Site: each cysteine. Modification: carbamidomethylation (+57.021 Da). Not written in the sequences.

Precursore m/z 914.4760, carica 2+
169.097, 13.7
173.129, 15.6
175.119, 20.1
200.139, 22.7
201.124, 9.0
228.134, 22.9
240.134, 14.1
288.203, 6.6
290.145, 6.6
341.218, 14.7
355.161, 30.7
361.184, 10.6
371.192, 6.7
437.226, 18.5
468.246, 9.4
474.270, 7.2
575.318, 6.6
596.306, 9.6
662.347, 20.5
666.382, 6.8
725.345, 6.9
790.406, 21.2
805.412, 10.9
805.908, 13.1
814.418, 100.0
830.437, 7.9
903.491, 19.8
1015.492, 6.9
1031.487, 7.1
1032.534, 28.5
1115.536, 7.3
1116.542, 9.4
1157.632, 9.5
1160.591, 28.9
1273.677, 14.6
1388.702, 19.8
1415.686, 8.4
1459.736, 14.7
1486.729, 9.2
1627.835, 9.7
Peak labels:
169.097: int(PA)
173.129: a2
175.119: y1
201.124: b2
240.134: int(PAA)
290.145: y2
355.161: int(PAAD)
361.184: y3
371.192: int(LQE)
468.246: int(PAADL)
474.270: y4
575.318: y5
596.306: int(PAADLQ)
662.347: y6
790.406: y7
805.412: y15-H2O²⁺
805.908: y15-NH3²⁺
814.418: y15²⁺
903.491: y8
1032.534: y9
1160.591: y10
1273.677: y11
1388.702: y12
1459.736: y13
1627.835: y15
Interpretation: SLPAADLQELQSTLADR 0.99
Molecular formula: C77H130N22O29
Monoisotopic mass: 1826.9374 Da
Explained intensity: 74%
Backbone bonds with an ion: 14 of 16
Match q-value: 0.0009
Measured neutral mass: 1826.937 Da
Termini: one end was not made by the enzyme
Residues whose order the peaks leave open: S1-L2, P3-A4

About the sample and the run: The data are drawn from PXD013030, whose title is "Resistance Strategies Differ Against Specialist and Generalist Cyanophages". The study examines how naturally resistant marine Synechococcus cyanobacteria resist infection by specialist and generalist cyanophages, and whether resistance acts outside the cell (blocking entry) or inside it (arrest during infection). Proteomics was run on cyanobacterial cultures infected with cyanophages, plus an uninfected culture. Conditions of this sample: organism: Synechococcus; treatment: cyanophage infection. The proteins had been digested by trypsin. The peptide ions were fragmented by HCD; the mass spectrometer was Q Exactive.